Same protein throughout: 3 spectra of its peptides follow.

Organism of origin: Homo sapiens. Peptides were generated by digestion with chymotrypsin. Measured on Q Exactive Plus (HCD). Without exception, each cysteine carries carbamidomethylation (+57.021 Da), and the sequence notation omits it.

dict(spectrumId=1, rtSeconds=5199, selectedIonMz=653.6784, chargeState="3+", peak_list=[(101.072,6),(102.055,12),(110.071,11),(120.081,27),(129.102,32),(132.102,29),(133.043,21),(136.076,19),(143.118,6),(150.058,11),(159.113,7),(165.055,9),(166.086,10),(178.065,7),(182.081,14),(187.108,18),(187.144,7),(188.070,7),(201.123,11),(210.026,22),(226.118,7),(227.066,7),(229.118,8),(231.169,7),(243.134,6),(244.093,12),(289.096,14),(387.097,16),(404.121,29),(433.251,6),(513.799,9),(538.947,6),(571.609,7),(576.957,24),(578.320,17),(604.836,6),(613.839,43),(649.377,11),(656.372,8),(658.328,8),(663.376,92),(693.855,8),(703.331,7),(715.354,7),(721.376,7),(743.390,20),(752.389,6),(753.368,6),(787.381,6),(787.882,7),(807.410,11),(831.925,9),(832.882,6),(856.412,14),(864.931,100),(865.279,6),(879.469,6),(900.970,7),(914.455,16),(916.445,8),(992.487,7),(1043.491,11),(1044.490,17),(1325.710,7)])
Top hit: REKIEKELEAVCQDVL
How sure: 99%
Assigned peaks: 132.102 (y(1)), 231.169 (y(2)), 656.372 (b(5)), 513.799 (b(8) 2+), 578.320 (b(9) 2+), 613.839 (b(10) 2+), 663.376 (b(11) 2+), 743.390 (b(12) 2+), 807.410 (b(13) 2+), 864.931 (b(14) 2+), 914.455 (b(15) 2+), 715.354 (y(6)-H2O), 604.836 (b(10)-H2O 2+), 856.412 (b(14)-NH3 2+), 243.134 (internal-IE), 244.093 (internal-QD), 289.096 (internal-CQ), 404.121 (internal-CQD), 101.072 (imm(Q)), 102.055 (imm(E)), 133.043 (imm(C(cam)))

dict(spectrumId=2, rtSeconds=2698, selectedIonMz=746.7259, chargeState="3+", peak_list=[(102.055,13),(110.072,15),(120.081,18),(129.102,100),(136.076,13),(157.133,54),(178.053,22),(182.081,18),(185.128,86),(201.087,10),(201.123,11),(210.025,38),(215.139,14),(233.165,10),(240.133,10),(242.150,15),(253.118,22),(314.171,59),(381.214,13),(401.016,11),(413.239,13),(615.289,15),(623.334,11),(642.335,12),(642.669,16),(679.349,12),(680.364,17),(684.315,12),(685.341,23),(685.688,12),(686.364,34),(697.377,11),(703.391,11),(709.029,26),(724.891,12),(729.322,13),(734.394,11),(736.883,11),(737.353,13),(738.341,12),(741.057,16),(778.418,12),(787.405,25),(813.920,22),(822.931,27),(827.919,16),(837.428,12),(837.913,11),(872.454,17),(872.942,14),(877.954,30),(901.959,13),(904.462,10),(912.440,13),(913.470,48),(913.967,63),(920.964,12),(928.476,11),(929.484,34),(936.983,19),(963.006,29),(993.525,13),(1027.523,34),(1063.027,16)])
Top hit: LAEVATGEKRATVVESSEKAY
How sure: 99%
Assigned peaks: 182.081 (y(1)), 253.118 (y(2)), 381.214 (y(3)), 684.315 (y(6)), 912.440 (y(8)), 734.394 (y(13) 2+), 877.954 (y(16) 2+), 913.470 (y(17) 2+), 963.006 (y(18) 2+), 1027.523 (y(19) 2+), 1063.027 (y(20) 2+), 709.029 (y(20) 3+), 185.128 (b(2)), 314.171 (b(3)), 413.239 (b(4)), 642.335 (b(7)), 929.484 (b(18) 2+), 993.525 (b(19) 2+), 904.462 (y(17)-H2O 2+), 920.964 (b(18)-NH3 2+), 157.133 (a(2)), 741.057 (p-NH3 3+), 201.087 (internal-AE), 201.123 (internal-TV), 102.055 (imm(E)), 136.076 (imm(Y)), 913.967 (y(17) 2+ isotope)

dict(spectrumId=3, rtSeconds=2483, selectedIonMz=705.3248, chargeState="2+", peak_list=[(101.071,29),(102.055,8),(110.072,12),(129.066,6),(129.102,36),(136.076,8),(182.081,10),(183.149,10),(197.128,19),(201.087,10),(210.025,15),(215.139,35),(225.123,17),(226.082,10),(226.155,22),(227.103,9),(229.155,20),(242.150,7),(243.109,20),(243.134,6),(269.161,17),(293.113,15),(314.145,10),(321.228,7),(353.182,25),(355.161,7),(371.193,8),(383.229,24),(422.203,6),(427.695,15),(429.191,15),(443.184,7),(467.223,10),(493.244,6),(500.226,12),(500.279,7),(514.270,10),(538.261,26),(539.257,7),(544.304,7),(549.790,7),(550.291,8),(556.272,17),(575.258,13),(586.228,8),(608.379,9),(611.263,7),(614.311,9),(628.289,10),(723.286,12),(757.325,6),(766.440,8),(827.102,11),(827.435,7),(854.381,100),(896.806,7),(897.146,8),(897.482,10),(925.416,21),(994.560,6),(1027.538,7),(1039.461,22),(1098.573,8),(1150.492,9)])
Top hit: EIQNAPEQACHL
How sure: 99%
Assigned peaks: 269.161 (y(2)), 429.191 (y(3)), 500.226 (y(4)), 628.289 (y(5)), 757.325 (y(6)), 854.381 (y(7)), 427.695 (y(7) 2+), 925.416 (y(8)), 1039.461 (y(9)), 243.134 (b(2)), 371.193 (b(3)), 556.272 (b(5)), 611.263 (y(5)-NH3), 1150.492 (y(10)-NH3), 575.258 (y(10)-H2O 2+), 225.123 (b(2)-H2O), 353.182 (b(3)-H2O), 467.223 (b(4)-H2O), 538.261 (b(5)-H2O), 102.055 (a(1)), 215.139 (a(2)), 227.103 (internal-PE), 242.150 (internal-IQ), 243.109 (internal-QN), 314.145 (internal-QNA), 355.161 (internal-PEQ), 586.228 (internal-PEQAC), 723.286 (internal-PEQACH), 101.071 (imm(Q)), 110.072 (imm(H))

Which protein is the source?
14-3-3 protein gamma (YWHAG, P61981).

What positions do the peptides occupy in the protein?
REKIEKELEAVCQDVL (86-101), LAEVATGEKRATVVESSEKAY (134-154), EIQNAPEQACHL (185-196).

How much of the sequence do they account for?
The coverage comes to 49 of 247 residues, or 20%.